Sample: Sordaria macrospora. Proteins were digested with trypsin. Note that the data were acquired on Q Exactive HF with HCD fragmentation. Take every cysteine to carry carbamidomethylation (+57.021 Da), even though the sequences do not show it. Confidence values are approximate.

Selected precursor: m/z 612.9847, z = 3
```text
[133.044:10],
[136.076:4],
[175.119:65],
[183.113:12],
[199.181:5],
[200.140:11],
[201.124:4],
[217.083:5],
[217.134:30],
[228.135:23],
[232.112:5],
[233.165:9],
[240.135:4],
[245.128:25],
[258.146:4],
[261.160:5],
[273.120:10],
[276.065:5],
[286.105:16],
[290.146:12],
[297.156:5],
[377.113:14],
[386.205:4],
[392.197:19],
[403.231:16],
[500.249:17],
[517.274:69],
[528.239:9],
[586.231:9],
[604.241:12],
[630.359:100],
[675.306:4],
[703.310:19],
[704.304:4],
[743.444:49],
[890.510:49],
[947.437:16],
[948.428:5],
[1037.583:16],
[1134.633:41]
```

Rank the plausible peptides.
AGVTDCVPFFLLNLDR, probability 99%

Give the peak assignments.
175.119 [y1], 290.146 [y2], 403.231 [y3], 517.274 [y4], 630.359 [y5], 743.444 [y6], 890.510 [y7], 1037.583 [y8], 1134.633 [y9], 228.135 [b3], 604.241 [b6], 703.310 [b7], 947.437 [b9], 273.120 [y2-NH3], 386.205 [y3-NH3], 500.249 [y4-NH3], 586.231 [b6-H2O], 200.140 [a3], 183.113 [int VT-H2O], 201.124 [int VT], 217.083 [int TD], 217.134 [int PF-CO], 233.165 [int FL-CO], 240.135 [int GVT-H2O], 245.128 [int PF], 258.146 [int GVT], 261.160 [int FL], 276.065 [int DC], 377.113 [int TDC], 392.197 [int PFF], 133.044 [imm(C(cam))]

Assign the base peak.
m/z 630.359 is identified as y5, representing the last 5 residues (LNLDR), charge 1+.